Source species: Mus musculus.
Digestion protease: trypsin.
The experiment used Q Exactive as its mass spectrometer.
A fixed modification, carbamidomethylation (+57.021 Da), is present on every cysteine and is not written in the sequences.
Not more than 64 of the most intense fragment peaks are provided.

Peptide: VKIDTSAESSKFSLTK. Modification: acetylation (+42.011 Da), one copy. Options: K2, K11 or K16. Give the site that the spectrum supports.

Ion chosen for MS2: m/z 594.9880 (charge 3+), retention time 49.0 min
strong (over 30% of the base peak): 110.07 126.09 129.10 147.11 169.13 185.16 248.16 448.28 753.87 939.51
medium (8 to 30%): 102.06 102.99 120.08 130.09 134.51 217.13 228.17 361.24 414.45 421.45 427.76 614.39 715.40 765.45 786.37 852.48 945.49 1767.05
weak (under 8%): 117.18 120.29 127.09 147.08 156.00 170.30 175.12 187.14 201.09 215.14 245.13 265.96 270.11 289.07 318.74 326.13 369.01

The site turns out to be K11: VKIDTSAESSK(+42.01)FSLTK. Ion evidence (y1 at 147.11, y2 at 248.16 and y4 at 448.28) fits K11, not K16. A modification at K11 accounts for y6 at 765.45, y7 at 852.48 and y8 at 939.51, whereas one at K2 does not.

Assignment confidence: firm
Peaks accounted for:
102.06: immonium E
120.08: immonium F
126.09: immonium K(ac)-NH3
129.10: y1-H2O
130.09: y1-NH3
147.11: y1
228.17: b2
248.16: y2
361.24: y3
448.28: y4
715.40: b7
765.45: y6
852.48: y7
939.51: y8